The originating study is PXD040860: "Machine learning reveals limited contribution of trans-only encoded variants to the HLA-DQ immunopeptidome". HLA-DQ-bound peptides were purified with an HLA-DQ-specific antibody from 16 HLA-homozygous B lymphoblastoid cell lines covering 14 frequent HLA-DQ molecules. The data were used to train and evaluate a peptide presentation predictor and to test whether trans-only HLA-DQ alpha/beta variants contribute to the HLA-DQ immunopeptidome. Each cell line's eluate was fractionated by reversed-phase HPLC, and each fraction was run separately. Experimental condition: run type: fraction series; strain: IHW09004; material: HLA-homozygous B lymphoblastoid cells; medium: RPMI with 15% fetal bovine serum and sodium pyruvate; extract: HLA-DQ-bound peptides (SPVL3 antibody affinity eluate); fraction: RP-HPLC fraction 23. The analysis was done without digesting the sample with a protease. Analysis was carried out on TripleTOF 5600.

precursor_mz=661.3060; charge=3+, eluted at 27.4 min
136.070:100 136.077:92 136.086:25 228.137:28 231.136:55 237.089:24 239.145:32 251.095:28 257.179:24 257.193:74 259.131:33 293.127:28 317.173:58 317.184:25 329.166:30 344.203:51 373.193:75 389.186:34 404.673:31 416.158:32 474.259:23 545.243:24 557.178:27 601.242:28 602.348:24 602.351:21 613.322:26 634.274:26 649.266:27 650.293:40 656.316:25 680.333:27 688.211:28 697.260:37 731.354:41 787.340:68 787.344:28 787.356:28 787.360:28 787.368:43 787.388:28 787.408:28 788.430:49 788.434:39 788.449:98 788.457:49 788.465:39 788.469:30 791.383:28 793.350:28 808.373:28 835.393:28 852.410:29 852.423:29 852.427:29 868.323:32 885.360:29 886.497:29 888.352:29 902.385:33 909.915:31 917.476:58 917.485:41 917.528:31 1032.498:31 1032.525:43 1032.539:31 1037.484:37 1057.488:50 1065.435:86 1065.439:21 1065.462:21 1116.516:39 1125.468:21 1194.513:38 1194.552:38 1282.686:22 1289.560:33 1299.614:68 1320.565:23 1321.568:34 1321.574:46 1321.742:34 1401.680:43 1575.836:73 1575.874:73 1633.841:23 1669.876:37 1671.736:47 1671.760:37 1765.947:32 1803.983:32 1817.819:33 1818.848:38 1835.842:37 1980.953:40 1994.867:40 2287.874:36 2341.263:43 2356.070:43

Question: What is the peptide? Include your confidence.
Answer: {"YDTRNWNDEWDNLIK": "99%"}

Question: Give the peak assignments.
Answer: imm. Y 136.08; y5 602.35; b5 650.29; y6 788.43; y13++ 852.41; y14++ 909.92; y7 917.48; y8 1032.50; b8 1065.44; b14-H2O 1817.82; y14 1818.85